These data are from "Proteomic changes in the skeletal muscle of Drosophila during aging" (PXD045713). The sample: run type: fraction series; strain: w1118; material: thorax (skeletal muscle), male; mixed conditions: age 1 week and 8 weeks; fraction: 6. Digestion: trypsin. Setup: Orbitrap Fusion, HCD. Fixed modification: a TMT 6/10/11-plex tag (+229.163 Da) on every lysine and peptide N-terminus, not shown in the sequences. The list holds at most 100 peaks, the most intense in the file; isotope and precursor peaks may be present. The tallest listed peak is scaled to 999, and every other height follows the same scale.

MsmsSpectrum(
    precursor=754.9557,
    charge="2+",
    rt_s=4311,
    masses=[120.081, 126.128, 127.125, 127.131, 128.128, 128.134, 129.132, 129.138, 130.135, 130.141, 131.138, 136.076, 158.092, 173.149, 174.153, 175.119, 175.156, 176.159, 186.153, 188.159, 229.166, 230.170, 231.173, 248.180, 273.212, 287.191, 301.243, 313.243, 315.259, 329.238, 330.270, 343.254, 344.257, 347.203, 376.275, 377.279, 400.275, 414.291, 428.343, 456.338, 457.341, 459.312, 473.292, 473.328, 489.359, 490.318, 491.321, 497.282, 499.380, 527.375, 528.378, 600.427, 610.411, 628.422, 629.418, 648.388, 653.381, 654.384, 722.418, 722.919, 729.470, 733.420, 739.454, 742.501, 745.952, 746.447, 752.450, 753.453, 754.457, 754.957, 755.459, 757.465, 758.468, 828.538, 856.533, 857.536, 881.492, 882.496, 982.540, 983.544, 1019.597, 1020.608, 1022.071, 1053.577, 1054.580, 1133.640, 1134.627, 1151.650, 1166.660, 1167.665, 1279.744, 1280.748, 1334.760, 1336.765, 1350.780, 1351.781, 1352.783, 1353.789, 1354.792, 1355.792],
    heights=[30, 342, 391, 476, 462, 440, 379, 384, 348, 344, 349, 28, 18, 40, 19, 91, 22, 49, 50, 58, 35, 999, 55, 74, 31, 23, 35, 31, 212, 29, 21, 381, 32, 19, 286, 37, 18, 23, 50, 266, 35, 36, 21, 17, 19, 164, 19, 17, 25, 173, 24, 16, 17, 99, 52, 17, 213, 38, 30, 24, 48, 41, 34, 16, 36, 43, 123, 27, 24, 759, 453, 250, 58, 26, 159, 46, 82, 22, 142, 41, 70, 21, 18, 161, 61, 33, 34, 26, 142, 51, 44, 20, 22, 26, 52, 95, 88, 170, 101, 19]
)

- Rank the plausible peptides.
  LLATEVYNK (0.99)

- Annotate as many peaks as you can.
    126.128 tag reporter
  127.125 tag reporter
  127.131 tag reporter
  128.128 tag reporter
  128.134 tag reporter
  129.132 tag reporter
  129.138 tag reporter
  130.135 tag reporter
  130.141 tag reporter
  131.138 tag reporter
  136.076 Y immonium
  230.170 tag ion
  231.173 tag ion M+1
  315.259 a1+
  343.254 b1+
  344.257 b1+ M+1
  376.275 y1+
  377.279 y1+ M+1
  428.343 a2+
  456.338 b2+
  457.341 b2+ M+1
  473.292 y2-NH3+
  490.318 y2+
  491.321 y2+ M+1
  499.380 a3+
  527.375 b3+
  528.378 b3+ M+1
  600.427 a4+
  610.411 b4-H2O+
  628.422 b4+
  653.381 y3+
  654.384 y3+ M+1
  729.470 a5+
  739.454 b5-H2O+
  745.952 p-H2O++
  746.447 p-NH3++
  752.450 y4+
  753.453 y4+ M+1
  754.457 y4+ M+2
  754.957 p++
  755.459 p++ M+1
  757.465 b5+
  758.468 b5+ M+1
  828.538 a6+
  856.533 b6+
  857.536 b6+ M+1
  881.492 y5+
  882.496 y5+ M+1
  982.540 y6+
  983.544 y6+ M+1
  1019.597 b7+
  1020.608 b7+ M+1
  1053.577 y7+
  1054.580 y7+ M+1
  1133.640 b8+
  1166.660 y8+
  1167.665 y8+ M+1

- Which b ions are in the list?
  b1, b2, b3, b4, b5, b6, b7 and b8.

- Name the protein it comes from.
  ATP-dependent RNA helicase SUV3 homolog, mitochondrial (Suv3, Q9VN03), residues 222 to 230.

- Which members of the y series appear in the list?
  y1, y2, y3, y4, y5, y6, y7 and y8.

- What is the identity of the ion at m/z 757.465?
  The signal at m/z 757.465 is annotated b5+: the first 5 residues (LLATE), charge 1+.